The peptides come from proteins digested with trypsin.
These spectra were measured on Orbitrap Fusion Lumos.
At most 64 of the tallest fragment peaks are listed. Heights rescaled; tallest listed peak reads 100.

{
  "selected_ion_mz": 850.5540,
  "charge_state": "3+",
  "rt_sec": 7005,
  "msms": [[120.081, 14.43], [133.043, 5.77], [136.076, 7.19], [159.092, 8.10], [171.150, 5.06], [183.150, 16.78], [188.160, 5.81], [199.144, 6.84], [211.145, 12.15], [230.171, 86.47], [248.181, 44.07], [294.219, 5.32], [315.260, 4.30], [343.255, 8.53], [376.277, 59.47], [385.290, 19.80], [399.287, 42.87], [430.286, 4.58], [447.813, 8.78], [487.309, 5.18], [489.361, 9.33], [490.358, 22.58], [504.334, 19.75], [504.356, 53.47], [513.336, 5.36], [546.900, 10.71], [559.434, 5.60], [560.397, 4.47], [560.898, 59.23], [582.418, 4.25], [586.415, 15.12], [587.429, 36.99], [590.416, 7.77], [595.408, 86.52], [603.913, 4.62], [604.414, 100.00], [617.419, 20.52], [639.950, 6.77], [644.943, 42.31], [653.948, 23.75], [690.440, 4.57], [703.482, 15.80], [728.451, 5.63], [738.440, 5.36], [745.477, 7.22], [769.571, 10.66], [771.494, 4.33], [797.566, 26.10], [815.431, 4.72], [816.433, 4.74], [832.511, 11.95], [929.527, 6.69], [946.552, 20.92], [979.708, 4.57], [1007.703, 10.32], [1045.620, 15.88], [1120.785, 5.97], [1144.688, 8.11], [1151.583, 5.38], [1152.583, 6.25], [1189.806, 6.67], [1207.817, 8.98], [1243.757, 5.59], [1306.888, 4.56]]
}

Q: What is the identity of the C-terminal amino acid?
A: Lysine, K.

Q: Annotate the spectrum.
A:
b7^2+: 604.414
b7-H2O^2+: 595.408
cleaved tag: 230.171
y1: 376.277
b6^2+: 560.898
b5^2+: 504.356
b3^2+: 399.287
b8-H2O^2+: 644.943
b1: 587.429
b3: 797.566
b8^2+: 653.948
y6: 946.552
y3: 617.419
y2: 504.334
internal PI-CO: 183.150
y7: 1045.620
b9^2+: 703.482
internal PI: 211.145
y5: 832.511
a3: 769.571
b5: 1007.703
b7: 1207.817
b4^2+: 447.813
y8: 1144.688
y4: 745.477
internal VV: 199.144
y6-NH3: 929.527
b7-H2O: 1189.806
b6: 1120.785
y4-NH3: 728.451
a1: 559.434
y9: 1243.757
b1^2+: 294.219
y2-NH3: 487.309
internal VV-CO: 171.150
a5: 979.708
b8: 1306.888

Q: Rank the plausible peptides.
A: (+229.16)-K(+229.16)PIPLLSVVVVNSQLQK(+229.16)
Confidence: 0.99
Could also be: n/a

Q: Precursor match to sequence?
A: Against the calculated m/z of 850.5502, the error is +4.4 ppm.

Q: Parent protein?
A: Acyl-coenzyme A thioesterase THEM4 (Them4, Q3UUI3), residues 176 to 192.

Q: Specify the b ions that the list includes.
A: b1, b3, b4, b5, b6, b7, b8 and b9.

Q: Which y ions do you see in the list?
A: y1, y2, y3, y4, y5, y6, y7, y8 and y9.